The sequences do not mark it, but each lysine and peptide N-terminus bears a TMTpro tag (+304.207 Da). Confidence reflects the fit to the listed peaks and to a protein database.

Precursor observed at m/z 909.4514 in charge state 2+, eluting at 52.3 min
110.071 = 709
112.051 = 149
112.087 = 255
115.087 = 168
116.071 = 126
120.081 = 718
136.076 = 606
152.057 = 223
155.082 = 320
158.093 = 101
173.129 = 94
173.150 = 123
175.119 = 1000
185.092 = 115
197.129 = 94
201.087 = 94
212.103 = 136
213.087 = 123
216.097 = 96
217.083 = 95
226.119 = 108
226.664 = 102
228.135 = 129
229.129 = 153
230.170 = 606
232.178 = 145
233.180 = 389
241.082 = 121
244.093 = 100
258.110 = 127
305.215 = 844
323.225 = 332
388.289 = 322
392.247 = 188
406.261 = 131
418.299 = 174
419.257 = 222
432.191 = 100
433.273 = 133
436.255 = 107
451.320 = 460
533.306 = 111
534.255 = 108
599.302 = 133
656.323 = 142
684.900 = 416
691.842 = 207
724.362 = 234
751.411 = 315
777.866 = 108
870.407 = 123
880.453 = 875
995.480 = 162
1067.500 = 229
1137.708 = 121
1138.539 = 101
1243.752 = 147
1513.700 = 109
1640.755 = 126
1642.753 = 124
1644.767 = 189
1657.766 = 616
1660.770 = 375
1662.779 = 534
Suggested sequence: SSMNVDEAFSSLAR, 0.99
Chemical formula: C70[13C]7H125N19[15N]2O27S
Intensity explained: 34%
Cleavages seen: 8 of 13
Protein match: Ras-related protein Rab-13 (RAB13, P51153)
Position in protein: 154-167
Taxon: Homo sapiens
Precursor neutral mass: 1816.888 Da
Interpreted peaks: 112.09 is R-NH3 immonium | 120.08 is F immonium | 158.09 is y1-NH3 | 175.12 is y1 | 229.13 is y2-NH3 | 305.22 is tag ion | 392.25 is b1 | 432.19 is int SMNV | 533.31 is y5 | 724.36 is b4 | 751.41 is y7 | 880.45 is y8 | 995.48 is y9 | 1067.50 is b7 | 1138.54 is b8

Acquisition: Sample origin: Homo sapiens. Sample details: strain: LNCaP; material: nuclear lysate. Digest: trypsin. Which instrument and fragmentation? Orbitrap Exploris 480 and HCD.